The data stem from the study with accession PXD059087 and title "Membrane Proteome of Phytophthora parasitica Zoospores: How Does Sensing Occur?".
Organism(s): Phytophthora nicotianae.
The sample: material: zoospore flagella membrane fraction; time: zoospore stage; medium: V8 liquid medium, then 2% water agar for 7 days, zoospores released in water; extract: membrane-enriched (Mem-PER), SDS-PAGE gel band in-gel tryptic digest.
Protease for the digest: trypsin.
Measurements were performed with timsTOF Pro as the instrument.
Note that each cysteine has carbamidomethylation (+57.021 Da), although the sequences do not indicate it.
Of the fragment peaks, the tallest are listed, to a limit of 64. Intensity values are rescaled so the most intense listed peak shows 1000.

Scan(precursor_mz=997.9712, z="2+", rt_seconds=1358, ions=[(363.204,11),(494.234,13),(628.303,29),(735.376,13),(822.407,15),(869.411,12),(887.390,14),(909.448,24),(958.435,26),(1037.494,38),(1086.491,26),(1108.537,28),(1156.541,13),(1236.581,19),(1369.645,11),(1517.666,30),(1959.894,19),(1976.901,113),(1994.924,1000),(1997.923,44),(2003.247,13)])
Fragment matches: 494.234 y4 | 735.376 y6 +QI | 822.407 y7 +S | 909.448 y8 +S | 1037.494 y9 +Q | 1108.537 y10 +A | 1236.581 y11 +Q | 869.411 y15++ | 628.303 b5 | 887.390 b7 +MQ | 958.435 b8 +A | 1086.491 b9 +Q | 1994.924 precursor
Best hit: EQIEQMQAQSSQIMSEK
Assignment confidence: almost certain, 99%
Mods: none | Precursor error: +9.7 ppm | Neutral mass: 1993.928 Da | Order taken from the database: E1-Q2, I3-Q5, Q12-I13, M14-K17